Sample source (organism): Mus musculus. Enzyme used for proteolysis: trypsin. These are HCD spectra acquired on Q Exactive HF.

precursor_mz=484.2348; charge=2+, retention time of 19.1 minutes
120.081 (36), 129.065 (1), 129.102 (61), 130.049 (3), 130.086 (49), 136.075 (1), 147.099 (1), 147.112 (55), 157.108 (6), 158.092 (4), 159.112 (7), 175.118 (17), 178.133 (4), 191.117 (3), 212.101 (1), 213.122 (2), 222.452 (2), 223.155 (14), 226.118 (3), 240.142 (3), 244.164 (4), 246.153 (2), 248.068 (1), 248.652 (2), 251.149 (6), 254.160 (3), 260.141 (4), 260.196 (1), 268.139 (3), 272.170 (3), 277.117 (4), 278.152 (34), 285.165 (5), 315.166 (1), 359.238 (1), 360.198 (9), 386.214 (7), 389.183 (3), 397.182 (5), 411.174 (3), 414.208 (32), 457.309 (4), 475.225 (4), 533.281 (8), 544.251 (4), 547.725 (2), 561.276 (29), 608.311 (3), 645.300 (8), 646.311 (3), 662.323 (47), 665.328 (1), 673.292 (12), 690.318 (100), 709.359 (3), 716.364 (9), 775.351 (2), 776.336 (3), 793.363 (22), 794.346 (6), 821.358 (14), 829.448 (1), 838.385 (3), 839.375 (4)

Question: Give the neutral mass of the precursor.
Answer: 966.455 Da = 2 × (m/z − 1.00728).

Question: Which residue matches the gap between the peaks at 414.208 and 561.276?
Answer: The step is 147.068; phenylalanine (F) has residue mass 147.068 and matches it.

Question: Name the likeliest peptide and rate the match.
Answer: RQEFEMK (high, 99%)

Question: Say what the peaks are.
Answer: {"147.112": "y1", "278.152": "y2", "285.165": "b2", "414.208": "b3", "561.276": "b4", "690.318": "b5", "821.358": "b6", "129.102": "y1-H2O", "130.086": "y1-NH3", "260.141": "y2-H2O", "389.183": "y3-H2O", "268.139": "b2-NH3", "397.182": "b3-NH3", "544.251": "b4-NH3", "673.292": "b5-NH3", "386.214": "a3", "533.281": "a4", "662.323": "a5", "793.363": "a6", "475.225": "precursor-H2O²⁺", "277.117": "internal EF", "120.081": "F immonium"}

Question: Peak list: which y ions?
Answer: y1 and y2.

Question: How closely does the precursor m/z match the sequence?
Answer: The calculated m/z equals 484.2369; accordingly, the error equals -4.4 ppm.

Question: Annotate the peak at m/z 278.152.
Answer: Assignment for m/z 278.152: y2, i.e. the last 2 residues (MK), charge 1+.